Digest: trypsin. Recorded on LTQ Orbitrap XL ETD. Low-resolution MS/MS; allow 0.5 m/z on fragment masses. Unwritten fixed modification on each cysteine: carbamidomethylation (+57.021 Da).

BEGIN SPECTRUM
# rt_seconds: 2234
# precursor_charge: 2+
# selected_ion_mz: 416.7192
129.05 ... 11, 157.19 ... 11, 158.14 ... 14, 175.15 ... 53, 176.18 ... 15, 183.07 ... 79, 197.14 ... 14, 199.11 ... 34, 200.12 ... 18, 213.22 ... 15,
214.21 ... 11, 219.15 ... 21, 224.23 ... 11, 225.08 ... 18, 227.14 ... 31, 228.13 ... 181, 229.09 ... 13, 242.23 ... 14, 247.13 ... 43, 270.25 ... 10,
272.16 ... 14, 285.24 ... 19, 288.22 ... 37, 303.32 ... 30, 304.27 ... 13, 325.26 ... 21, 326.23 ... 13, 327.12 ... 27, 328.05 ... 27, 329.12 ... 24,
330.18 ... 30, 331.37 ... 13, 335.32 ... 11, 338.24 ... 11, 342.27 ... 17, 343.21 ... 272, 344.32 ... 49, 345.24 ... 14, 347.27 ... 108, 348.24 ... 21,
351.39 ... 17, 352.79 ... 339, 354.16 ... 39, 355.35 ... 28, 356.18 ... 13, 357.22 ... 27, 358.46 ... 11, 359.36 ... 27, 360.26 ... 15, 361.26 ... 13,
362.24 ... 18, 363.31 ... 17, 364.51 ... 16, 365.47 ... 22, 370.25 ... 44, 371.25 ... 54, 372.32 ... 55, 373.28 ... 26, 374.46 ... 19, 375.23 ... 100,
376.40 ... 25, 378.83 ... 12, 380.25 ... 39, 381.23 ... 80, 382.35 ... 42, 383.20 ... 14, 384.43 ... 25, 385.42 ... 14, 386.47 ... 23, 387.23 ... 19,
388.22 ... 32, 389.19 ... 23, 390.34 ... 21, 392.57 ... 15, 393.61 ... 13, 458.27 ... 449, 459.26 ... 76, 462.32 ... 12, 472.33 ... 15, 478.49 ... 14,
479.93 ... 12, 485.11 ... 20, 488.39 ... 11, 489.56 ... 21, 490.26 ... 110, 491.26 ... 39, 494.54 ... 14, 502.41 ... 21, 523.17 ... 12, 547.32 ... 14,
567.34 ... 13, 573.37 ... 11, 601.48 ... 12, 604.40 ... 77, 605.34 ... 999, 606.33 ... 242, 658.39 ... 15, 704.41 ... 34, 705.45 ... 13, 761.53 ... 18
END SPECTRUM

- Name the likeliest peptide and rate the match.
  AGVFDPAR, 0.99

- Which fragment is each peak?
  y1 (175.15) | y3 (343.21) | y4 (458.27) | y5 (605.34) | y6 (704.41) | y6^2 (352.79) | y7^2 (381.23) | b3 (228.13) | b4 (375.23) | b5 (490.26) | y3-H2O (325.26) | b4-H2O (357.22) | a4 (347.27) | b4 isotope (376.40) | y4 isotope (459.26) | b5 isotope (491.26) | y5 isotope (606.33) | y6 isotope (705.45)